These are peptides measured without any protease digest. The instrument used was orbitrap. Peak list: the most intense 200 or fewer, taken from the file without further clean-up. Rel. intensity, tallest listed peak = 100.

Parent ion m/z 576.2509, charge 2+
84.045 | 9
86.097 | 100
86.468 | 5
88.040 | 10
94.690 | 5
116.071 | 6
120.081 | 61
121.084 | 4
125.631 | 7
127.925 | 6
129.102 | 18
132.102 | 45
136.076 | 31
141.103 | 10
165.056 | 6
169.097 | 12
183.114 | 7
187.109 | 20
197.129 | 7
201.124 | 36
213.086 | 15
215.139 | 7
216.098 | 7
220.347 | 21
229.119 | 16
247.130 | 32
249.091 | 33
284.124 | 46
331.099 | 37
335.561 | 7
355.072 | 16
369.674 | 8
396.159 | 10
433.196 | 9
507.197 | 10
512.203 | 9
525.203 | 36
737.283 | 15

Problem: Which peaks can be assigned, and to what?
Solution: y1 +L 132.102 | y2 +D 247.130 | b2 +M(+15.99)T 249.091 | b3 +F 396.159 | b4 +E 525.203 | b6 +PD 737.283 | y2-H2O 229.119 | b4-H2O 507.197 | int. PA-CO 141.103 | int. PA 169.097 | int. PD 213.086 | int. DPA 284.124 | Imm-E-H2O 84.045 | Imm-L/I 86.097 | Imm-D 88.040 | Imm-F 120.081 | Imm-F M+1 121.084

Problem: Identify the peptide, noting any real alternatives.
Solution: M(+15.99)TFEPDPADL
Confidence in the match: confident

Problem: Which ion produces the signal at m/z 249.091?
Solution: m/z 249.091 corresponds to b2, i.e. the first 2 residues (MT), charge 1+.

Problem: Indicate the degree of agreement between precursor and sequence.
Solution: Using the theoretical m/z of 576.2499, one obtains an error of +1.7 ppm.

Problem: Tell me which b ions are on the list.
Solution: b2, b3, b4 and b6.

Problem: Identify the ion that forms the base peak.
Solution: Assignment for m/z 86.097: Imm-L/I, i.e. the immonium ion of leucine or isoleucine.